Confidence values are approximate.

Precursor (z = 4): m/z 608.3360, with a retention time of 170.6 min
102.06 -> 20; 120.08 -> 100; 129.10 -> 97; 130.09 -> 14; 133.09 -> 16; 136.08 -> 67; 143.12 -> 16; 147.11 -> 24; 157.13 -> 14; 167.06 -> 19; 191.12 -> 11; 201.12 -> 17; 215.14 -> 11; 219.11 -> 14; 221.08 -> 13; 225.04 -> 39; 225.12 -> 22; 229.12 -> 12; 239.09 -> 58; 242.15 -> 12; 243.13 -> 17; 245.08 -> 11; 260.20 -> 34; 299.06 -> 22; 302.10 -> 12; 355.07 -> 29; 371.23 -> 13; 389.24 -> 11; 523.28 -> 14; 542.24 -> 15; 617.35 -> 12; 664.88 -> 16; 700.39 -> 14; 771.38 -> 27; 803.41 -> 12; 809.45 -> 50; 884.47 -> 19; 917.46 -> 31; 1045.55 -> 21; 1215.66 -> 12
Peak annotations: 120.08 immonium F; 129.10 y1-H2O; 260.20 y2; 917.46 y8; 771.38 b7; 147.11 y1; 1045.55 y9; 102.06 immonium E; 884.47 b8; 664.88 y12²⁺; 523.28 y9²⁺; 130.09 y1-NH3; 700.39 y13²⁺; 371.23 y3-H2O; 803.41 y7; 242.15 AIG internal; 617.35 y5; 1215.66 b11; 302.10 DEG internal; 389.24 y3
Best hit: LKDEGVELFAIGIKNADEVELK, probability 0.99
Formula: C109H180N26O36; Monoisotopic mass: 2429.3054 Da; Precursor error: +3.9 ppm; Explained intensity: 52%; Bond coverage: 12 of 21; From protein: Collagen alpha-1(XII) chain (COL12A1, Q99715); Residues: 1323-1344; Precursor neutral mass: 2429.315 Da

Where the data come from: Sample from Homo sapiens. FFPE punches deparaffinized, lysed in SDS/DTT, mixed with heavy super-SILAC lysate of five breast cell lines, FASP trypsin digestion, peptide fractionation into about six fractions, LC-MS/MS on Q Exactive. The sample: material: breast tumour tissue (FFPE) spiked with super-SILAC mix. The sample was digested using trypsin. Peptide fragmentation: HCD.